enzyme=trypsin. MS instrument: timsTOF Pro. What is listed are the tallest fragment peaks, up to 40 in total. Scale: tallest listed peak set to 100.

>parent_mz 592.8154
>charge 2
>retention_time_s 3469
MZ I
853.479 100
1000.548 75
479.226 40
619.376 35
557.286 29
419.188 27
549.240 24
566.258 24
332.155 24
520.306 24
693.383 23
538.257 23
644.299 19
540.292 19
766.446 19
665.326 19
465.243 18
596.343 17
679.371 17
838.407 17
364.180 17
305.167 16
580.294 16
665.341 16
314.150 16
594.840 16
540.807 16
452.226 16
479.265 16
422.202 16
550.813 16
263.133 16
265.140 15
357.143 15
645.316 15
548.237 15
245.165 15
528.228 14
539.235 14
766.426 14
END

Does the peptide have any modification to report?
Modifications to report: none.

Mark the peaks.
520.306: y4, 619.376: y5, 766.446: y6, 853.479: y7, 1000.548: y8, 332.155: b3, 419.188: b4, 566.258: b5, 665.326: b6, 540.292: y9-H2O(2+), 314.150: b3-H2O, 479.226: internal PFSF

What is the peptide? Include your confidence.
SPFSFVYLPK (confident)

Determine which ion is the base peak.
m/z: 853.479 | Ion: y7 | Description: the last 7 residues (SFVYLPK), charge 1+

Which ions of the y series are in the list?
y4, y5, y6, y7 and y8.